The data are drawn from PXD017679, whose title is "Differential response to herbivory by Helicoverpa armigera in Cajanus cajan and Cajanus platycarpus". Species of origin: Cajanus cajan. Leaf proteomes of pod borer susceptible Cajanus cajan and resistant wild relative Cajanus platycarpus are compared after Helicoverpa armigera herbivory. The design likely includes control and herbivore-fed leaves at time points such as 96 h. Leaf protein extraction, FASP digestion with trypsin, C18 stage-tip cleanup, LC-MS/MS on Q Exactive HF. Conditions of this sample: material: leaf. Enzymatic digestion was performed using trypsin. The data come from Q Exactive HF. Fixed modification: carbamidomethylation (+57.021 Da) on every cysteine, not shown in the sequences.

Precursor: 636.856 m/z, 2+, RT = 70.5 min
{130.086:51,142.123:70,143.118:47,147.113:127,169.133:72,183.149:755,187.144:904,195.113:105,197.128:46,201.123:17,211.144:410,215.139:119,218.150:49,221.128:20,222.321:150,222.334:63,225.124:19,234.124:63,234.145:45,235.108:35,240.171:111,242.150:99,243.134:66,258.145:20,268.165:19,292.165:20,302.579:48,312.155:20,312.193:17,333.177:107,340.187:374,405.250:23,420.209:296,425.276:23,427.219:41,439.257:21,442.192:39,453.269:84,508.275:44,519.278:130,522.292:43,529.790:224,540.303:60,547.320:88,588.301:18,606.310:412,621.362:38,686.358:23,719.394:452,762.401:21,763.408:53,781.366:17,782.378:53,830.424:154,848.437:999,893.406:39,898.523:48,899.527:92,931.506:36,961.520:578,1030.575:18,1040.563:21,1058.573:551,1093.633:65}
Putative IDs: {"TIPLEISVSGEK": "confident"}
Monoisotopic mass: 1271.6973 Da
Share of listed intensity explained: 79%
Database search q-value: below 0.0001
Observed mass: 1271.697 Da
Peak identities: 147.113 -> y1, 333.177 -> y3, 420.209 -> y4, 519.278 -> y5, 606.310 -> y6, 719.394 -> y7, 848.437 -> y8, 961.520 -> y9, 1058.573 -> y10, 529.790 -> y10^2+, 215.139 -> b2, 312.193 -> b3, 425.276 -> b4, 130.086 -> y1-NH3, 258.145 -> y2-H2O, 588.301 -> y6-H2O, 830.424 -> y8-H2O, 1040.563 -> y10-H2O, 197.128 -> b2-H2O, 187.144 -> a2, 183.149 -> internal IP-CO, 201.123 -> internal IS, 211.144 -> internal IP, 225.124 -> internal LE-H2O, 243.134 -> internal LE, 340.187 -> internal PLE, 453.269 -> internal IPLE, 540.303 -> internal PLEIS